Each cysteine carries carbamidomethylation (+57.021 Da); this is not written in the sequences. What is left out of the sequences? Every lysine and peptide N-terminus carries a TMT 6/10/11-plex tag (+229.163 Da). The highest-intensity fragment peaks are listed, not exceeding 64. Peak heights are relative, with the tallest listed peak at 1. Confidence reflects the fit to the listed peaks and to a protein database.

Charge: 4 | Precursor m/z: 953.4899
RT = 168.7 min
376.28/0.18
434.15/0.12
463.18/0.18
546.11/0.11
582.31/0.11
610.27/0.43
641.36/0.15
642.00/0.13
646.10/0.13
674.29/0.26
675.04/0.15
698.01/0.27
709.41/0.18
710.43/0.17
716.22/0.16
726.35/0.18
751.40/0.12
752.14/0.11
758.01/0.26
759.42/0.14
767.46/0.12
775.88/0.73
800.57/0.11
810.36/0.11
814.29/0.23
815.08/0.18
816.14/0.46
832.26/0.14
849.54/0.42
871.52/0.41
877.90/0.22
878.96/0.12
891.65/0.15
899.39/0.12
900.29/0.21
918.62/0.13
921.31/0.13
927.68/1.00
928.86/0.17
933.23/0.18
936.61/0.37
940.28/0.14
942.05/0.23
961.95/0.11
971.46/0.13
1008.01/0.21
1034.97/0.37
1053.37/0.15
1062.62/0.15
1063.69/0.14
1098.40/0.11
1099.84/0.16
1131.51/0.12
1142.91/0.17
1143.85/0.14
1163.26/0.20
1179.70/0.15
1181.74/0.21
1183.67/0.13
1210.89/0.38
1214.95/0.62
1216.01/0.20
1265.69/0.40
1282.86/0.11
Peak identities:
376.28	y(1)
463.18	y(2)
610.27	y(3)
709.41	y(4)
810.36	y(5)
1053.37	y(7)
1181.74	y(8)
1131.51	y(19)++
641.36	b(9)++
698.01	b(10)++
775.88	b(12)++
849.54	b(13)++
1214.95	b(21)++
918.62	b(15)-H2O++
927.68	b(15)++ or y(24)+++
Peptide matches:
  ETLDEITHILGVFGVSTDEAATTQDQTVM[+15.9949]SK (0.99)
Modified residues: oxidation on M29; Elemental formula: C158[13C]8H270N38[15N]2O59S; Calculated mass: 3809.9287 Da; Backbone bonds with an ion: 12 of 30; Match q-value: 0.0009; Protein match: cysteine--tRNA ligase (PAPYR_3991, A0ABQ8UL42); Location: 472-502

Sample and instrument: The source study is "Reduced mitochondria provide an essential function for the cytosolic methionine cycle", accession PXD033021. Material from Paratrimastix pyriformis was analysed. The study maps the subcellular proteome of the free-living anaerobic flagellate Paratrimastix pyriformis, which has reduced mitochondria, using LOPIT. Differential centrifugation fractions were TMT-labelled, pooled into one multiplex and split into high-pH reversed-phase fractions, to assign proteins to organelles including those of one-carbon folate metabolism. Sample details: material: cells; tmt channels: differential centrifugation subcellular fractions (LOPIT). Enzymatic digestion was performed using trypsin. Instrument: Orbitrap Fusion, CID. MS2 resolution: low (0.5 m/z tolerance).